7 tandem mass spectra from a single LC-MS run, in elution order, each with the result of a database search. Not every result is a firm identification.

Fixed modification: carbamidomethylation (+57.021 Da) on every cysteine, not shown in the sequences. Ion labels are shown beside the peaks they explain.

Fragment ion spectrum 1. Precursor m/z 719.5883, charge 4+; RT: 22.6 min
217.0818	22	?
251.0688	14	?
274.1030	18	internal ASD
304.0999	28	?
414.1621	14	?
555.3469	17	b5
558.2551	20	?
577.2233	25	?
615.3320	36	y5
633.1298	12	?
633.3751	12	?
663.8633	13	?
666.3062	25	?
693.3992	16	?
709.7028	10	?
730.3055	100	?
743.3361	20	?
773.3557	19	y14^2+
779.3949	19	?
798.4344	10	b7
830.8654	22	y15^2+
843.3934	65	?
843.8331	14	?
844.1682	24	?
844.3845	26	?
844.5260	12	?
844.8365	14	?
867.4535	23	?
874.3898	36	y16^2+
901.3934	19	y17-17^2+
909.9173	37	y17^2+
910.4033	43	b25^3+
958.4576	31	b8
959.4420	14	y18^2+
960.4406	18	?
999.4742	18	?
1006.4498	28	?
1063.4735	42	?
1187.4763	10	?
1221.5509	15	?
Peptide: KIEALQDCVASDNGTNDSARDPELEK
Match probability: 0.90
PTMs: only the fixed ones; Theoretical neutral mass: 2874.3301 Da; Bonds covered: 9 of 25; Protein: Arginine--tRNA ligase, cytoplasmic (PMEA_00012095, A0AAU9WTU9)

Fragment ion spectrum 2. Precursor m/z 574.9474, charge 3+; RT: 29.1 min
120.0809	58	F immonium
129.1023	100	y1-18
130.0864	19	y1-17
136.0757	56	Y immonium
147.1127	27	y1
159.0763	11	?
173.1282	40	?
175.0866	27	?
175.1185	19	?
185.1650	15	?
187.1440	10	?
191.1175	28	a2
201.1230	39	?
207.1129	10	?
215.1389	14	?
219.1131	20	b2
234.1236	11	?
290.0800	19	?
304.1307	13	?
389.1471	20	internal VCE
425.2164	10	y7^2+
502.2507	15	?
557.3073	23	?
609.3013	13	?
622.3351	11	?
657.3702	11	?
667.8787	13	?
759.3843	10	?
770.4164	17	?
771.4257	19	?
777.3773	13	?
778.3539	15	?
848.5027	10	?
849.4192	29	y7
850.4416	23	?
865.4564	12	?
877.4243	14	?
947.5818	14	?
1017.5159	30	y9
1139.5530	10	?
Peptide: AFVCEVPAPGHTFYK
Match probability: 0.90
PTMs: only the fixed ones; Theoretical neutral mass: 1721.8236 Da; Bonds covered: 4 of 14; Protein: Uncharacterized protein (PMEA_00034785, A0AAU9W7U9)

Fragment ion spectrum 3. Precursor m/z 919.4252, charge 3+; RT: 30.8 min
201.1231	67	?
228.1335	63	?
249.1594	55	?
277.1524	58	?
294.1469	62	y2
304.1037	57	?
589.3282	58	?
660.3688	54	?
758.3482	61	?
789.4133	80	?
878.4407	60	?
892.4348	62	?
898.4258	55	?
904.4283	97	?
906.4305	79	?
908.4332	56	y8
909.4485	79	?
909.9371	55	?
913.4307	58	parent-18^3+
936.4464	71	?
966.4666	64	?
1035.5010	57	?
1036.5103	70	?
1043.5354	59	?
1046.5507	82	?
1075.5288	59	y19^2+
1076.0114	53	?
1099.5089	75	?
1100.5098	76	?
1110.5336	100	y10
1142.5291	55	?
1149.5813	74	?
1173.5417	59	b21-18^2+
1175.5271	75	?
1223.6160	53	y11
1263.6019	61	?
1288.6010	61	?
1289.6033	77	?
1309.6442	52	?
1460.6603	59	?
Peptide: ESFDQFDLDKNGHITTSEIGEVM[+15.9949]K
Match probability: 0.60
Alternatives: none of these (prob. 0.40)

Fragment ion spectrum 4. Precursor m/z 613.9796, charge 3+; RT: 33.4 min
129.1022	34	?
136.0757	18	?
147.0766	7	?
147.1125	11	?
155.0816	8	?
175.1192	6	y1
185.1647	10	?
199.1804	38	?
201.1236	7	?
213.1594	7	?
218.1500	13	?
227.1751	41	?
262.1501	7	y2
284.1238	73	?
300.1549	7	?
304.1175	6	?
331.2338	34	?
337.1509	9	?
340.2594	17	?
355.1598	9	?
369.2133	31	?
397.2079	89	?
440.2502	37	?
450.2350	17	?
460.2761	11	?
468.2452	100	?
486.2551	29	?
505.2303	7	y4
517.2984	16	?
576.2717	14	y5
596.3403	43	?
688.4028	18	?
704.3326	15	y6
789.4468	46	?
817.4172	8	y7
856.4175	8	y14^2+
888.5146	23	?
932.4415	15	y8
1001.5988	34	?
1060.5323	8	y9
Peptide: KFEDFLKDIQANESR
Match probability: 0.90
PTMs: none; Theoretical neutral mass: 1838.9163 Da; Bonds covered: 9 of 14
Probable second peptide in the scan: IILVTGGTGLVGK, charge 2, m/z 614.39; its peaks: y1 147.1125, b2 227.1751, b3 340.2594, y9 789.4468, y10 888.5146, y11 1001.5988

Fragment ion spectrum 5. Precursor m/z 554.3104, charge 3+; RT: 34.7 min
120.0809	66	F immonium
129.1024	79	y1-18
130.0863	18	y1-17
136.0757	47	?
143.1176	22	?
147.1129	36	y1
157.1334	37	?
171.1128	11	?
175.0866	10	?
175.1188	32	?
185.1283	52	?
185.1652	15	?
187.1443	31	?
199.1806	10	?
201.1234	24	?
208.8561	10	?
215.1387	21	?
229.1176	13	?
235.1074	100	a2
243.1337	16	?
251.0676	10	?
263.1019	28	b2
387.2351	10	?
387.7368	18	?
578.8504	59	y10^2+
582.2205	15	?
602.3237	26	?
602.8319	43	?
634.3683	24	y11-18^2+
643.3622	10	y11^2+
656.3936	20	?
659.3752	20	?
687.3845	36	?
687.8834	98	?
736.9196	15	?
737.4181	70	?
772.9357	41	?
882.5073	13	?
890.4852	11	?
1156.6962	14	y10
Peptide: DFLEPDTIKDLVKK
Match probability: 0.90
PTMs: none; Theoretical neutral mass: 1659.9083 Da; Bonds covered: 4 of 13

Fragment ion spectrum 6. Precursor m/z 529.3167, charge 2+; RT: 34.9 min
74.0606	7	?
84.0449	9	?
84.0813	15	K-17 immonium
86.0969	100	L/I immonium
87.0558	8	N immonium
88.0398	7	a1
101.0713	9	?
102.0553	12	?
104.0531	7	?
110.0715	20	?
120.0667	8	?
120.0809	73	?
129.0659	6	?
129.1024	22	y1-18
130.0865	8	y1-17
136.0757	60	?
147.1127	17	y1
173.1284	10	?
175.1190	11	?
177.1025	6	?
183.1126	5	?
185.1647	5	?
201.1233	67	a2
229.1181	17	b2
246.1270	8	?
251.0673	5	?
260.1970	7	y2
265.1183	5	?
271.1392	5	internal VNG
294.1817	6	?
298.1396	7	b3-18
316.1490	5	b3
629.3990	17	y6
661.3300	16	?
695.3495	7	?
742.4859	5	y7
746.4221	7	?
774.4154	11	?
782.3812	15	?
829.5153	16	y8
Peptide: DLSIVNGVIK
Match probability: 0.99
PTMs: none; Theoretical neutral mass: 1056.6179 Da; Bonds covered: 5 of 9

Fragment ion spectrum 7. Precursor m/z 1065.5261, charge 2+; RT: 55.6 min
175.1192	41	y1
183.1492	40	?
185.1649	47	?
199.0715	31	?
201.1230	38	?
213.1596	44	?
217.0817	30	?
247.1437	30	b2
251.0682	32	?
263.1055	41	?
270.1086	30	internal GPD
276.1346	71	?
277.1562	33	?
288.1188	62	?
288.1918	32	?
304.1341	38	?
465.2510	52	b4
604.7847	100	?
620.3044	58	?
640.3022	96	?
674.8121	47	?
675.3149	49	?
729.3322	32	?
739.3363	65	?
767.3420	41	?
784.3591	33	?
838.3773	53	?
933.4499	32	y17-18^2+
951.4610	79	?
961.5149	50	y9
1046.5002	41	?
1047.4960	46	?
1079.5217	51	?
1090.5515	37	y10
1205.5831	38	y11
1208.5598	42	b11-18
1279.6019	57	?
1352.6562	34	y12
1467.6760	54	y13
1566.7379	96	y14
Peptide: VFFAVVDFDEGPDVFSALR
Match probability: 0.99
PTMs: none; Theoretical neutral mass: 2129.0470 Da; Bonds covered: 9 of 18

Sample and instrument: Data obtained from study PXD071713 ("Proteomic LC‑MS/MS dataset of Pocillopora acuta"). Biological source: Pocillopora acuta. Experimental condition: material: whole larvae (pool of 10); time: stage 4 settler. Peptides were produced with trypsin as the protease. Recorded with HCD fragmentation (instrument: Q Exactive HF).